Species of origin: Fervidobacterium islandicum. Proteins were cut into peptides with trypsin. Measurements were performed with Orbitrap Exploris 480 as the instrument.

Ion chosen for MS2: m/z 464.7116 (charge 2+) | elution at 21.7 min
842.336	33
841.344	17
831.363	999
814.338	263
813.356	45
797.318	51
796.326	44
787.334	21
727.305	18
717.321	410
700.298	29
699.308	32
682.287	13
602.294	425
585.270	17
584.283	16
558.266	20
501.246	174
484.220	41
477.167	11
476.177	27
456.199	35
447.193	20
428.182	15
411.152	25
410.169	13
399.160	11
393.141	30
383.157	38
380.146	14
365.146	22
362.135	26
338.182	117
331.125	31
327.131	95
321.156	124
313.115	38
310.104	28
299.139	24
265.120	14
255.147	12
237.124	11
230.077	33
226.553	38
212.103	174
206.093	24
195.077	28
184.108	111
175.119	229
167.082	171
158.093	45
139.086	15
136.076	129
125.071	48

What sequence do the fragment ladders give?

The precursor at m/z 464.7116 with charge 2+ has a neutral mass of 927.409 Da.

y series, read from the C-terminus, starting from water plus a proton (19.018):
y1 175.119: +156.101 = R
y2 338.182: +163.063 = Y
y3 501.246: +163.064 = Y
y4 602.294: +101.048 = T
y5 717.321: +115.027 = D
y6 831.363: +114.042 = N
MH+ - last y ion: 97.05 = P

b ladder, read from the N-terminal end, beginning with a proton (1.007):
b2 212.103: +211.096 = possibly N + P
b3 327.131: +115.028 = D
b4 428.182: +101.051 = T
MH+ - H2O - last b ion: 482.22 = a gap of unknown composition

PNDTYYR matches; calculated mass 927.409 Da.

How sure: firm
Annotation: immonium Y = 136.076, y1-NH3 = 158.093, y1 = 175.119, a2 = 184.108, b2-NH3 = 195.077, b2 = 212.103, internal-ND = 230.077, internal-TY-CO = 237.124, internal-TY = 265.120, a3 = 299.139, b3-NH3 = 310.104, internal-NDT-H2O = 313.115, y2-NH3 = 321.156, b3 = 327.131, internal-NDT = 331.125, y2 = 338.182, internal-DTY-H2O = 362.135, internal-DTY = 380.146, b4-H2O = 410.169, b4-NH3 = 411.152, b4 = 428.182, prec-NH3^2 = 456.199, y3-NH3 = 484.220, y3 = 501.246, y4-H2O = 584.283, y4-NH3 = 585.270, y4 = 602.294, y5-H2O = 699.308, y5-NH3 = 700.298, y5 = 717.321, y6-H2O = 813.356, y6-NH3 = 814.338, y6 = 831.363